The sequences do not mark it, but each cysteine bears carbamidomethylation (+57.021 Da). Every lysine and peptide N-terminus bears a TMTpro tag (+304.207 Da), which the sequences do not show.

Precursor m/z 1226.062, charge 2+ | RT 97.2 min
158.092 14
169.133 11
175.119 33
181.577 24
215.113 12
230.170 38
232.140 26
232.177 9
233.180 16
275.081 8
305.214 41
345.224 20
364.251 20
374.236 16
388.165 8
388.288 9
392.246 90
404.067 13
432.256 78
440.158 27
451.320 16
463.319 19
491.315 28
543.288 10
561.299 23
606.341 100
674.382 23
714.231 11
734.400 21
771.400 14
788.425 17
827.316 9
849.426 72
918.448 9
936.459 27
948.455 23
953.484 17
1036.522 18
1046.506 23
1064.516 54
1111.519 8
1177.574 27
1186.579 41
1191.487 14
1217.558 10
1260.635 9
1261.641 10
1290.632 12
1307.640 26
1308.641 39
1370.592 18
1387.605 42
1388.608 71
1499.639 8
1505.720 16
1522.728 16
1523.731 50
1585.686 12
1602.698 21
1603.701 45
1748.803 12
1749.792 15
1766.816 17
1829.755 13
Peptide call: SVDQDSQPVY(ph)CNLESLGR (very high, 99%)
Mods: phosphorylation on Y10
Elemental formula: C93[13C]7H161N26[15N]2O39PS
Matched intensity: 62%
Cleavages seen: 16 of 17
Precursor neutral mass: 2450.109 Da
Order not shown by the fragments: P8-V9
Fragment assignments:
  606.341 b3
  392.246 b1
  432.256 y4
  849.426 b5
  1064.516 b7
  1387.605 y11
  305.214 whole tag
  175.119 y1
  491.315 b2
  440.158 int. PVY(ph)
  936.459 b6
  232.140 y2
  674.382 y6
  948.455 y8
  1046.506 b7-18
  561.299 y5
  734.400 b4
  1602.698 y13
  345.224 y3
  364.251 a1
  463.319 a2
  1036.522 a7
  788.425 y7
  1191.487 y9
  771.400 y7-17
  158.092 y1-17
  404.067 int. Y(ph)C
  215.113 y2-17
  714.231 int. PVY(ph)CN
  543.288 y5-18
  1261.641 b9 M+1
  1217.558 prec-17^2
  918.448 b6-18
  1260.635 b9
  827.316 int. PVY(ph)CNL
  275.081 int. CN
  388.165 int. CNL

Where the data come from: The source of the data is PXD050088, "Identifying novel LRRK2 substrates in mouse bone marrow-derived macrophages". The specimen is from Mus musculus. Sample details: material: bone marrow-derived macrophages. The proteins had been digested by trypsin. Fragmentation: HCD; instrument: Orbitrap Eclipse.